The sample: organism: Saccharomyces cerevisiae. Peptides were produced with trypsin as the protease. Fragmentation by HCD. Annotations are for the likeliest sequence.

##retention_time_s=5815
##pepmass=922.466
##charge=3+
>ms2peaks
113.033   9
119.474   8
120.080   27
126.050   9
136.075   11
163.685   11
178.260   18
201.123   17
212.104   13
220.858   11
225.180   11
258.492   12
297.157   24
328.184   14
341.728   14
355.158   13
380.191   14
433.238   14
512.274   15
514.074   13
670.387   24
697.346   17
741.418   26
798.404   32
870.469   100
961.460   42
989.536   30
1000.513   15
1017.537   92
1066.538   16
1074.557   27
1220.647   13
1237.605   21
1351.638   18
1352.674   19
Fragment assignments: y4 (433.238); y6 +TY (697.346); y7 +T (798.404); y8 +Y (961.460); y9 +L (1074.557); y10 +Y (1237.605); y11 +N (1351.638); b6 (670.387); b7 +A (741.418); b8 +E (870.469); b9 +F (1017.537); b9-NH3 (1000.513); a9 (989.536); PAQ internal (297.157); F immonium (120.080); Y immonium (136.075)
Proposed peptide: RIDTLAAEFPAQTNYLYTTYNATK, 90%
Modified residues: none | Molecular formula: C125H189N31O40 | Precursor neutral mass: 2764.376 Da | Order not shown by the fragments: R1-A6, P10-T13, T19-Y20, N21-K24